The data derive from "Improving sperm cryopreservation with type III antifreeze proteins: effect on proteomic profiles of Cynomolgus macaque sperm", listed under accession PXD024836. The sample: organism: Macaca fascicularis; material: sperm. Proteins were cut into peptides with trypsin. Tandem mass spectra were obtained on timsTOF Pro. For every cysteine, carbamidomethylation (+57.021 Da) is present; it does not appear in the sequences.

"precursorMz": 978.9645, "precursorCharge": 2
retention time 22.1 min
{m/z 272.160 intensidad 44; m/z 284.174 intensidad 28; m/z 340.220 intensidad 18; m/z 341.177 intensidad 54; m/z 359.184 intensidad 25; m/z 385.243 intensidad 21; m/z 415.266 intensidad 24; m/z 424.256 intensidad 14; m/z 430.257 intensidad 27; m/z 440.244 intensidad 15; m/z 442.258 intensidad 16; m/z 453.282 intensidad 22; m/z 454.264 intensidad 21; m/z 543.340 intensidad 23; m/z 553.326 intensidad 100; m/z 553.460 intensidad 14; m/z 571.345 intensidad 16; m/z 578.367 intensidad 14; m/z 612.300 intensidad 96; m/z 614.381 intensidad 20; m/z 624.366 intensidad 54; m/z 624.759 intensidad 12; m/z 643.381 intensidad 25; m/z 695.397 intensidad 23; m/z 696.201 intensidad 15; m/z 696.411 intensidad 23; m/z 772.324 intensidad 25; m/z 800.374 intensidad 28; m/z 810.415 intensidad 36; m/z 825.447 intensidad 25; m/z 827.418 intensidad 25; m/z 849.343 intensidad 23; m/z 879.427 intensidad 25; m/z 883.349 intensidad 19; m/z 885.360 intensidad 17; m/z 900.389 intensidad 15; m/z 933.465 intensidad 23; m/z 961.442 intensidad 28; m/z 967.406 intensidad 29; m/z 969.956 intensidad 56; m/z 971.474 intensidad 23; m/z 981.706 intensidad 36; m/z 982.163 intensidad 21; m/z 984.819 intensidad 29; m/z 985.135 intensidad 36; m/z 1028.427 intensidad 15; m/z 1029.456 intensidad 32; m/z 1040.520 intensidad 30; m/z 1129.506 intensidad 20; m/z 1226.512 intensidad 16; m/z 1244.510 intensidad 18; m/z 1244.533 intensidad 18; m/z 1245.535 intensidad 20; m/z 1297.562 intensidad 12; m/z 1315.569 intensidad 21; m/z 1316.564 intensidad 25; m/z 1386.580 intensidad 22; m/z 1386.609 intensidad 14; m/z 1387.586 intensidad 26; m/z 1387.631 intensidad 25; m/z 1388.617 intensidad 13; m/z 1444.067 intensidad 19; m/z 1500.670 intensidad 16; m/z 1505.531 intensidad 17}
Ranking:
  TVASVLAADTQQCGDGVHK, probability 90%
Calculated monoisotopic mass: 1955.9371 Da | Mass error: -11.6 ppm | Cleavages seen: 7 of 18 | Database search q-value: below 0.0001 | Precursor neutral mass: 1955.914 Da | Stretches of unproven order: T1-A3, S4-L6, T10-Q11, Q12-V17, H18-K19
Explained peaks:
* 284.174 = y2
* 900.389 = y8
* 1129.506 = y10
* 1244.533 = y11
* 1315.569 = y12
* 1386.609 = y13
* 272.160 = b3
* 571.345 = b6
* 1226.512 = y11-H2O
* 1297.562 = y12-H2O
* 341.177 = b4-H2O
* 440.244 = b5-H2O
* 624.366 = b7-H2O
* 1040.520 = b11-NH3
* 1500.670 = b15-NH3
* 1245.535 = y11 13C
* 1316.564 = y12 13C